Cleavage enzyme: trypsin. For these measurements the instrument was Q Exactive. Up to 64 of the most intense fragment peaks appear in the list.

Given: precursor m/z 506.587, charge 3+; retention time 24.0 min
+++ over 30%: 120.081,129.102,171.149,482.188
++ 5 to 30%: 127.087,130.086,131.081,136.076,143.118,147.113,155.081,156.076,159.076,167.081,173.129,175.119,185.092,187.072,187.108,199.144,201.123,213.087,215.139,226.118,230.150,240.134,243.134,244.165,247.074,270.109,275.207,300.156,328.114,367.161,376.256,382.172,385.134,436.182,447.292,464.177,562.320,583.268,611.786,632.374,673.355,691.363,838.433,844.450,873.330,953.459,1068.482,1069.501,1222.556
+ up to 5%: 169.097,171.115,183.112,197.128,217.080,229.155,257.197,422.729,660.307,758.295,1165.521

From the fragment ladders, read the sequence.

At charge 3+, a precursor m/z of 506.587 gives a neutral mass of 1516.739 Da.

y ions read from the C-terminal end; the starting point is water plus a proton (19.018):
y1 147.113: +128.095 = K
y2 275.207: +128.094 = K
y3 376.256: +101.049 = T
y4 447.292: +71.036 = A
y5 562.320: +115.028 = D
y6 691.363: +129.043 = E
y7 838.433: +147.070 = F
y8 953.459: +115.026 = D
y9 1068.482: +115.023 = D
y11 1222.556: +154.074 = maybe G + P; order not shown
Step from the final y ion to the whole peptide (MH+): 295.19 = an unread stretch

Combined: (295.19 Da)(154.074 Da)DDFEDATKK. These steps give only the mass of each gap.

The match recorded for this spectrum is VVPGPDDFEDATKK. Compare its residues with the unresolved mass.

- VVP: calculated 295.190, observed 295.19
- GP: calculated 154.074, observed 154.074
Whole peptide: calculated 1516.741 Da, measured 1516.739.

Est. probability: 0.99
Fragment matches: 129.102: y1-H2O | 171.149: a2 | 120.081: imm F | 482.188: internal-PGPDD | 367.161: internal-PGPD | 147.113: y1 | 199.144: b2 | 562.320: y5 | 328.114: internal-PDD | 447.292: y4 | 130.086: y1-NH3 | 583.268: y10²⁺ | 691.363: y6 | 275.207: y2 | 838.433: y7 | 270.109: internal-GPD | 1068.482: y9 | 953.459: y8 | 385.134: internal-GPDD | 1222.556: y11 | 376.256: y3 | 611.786: y11²⁺ | 673.355: y6-H2O | 660.307: y12²⁺ | 257.197: y2-H2O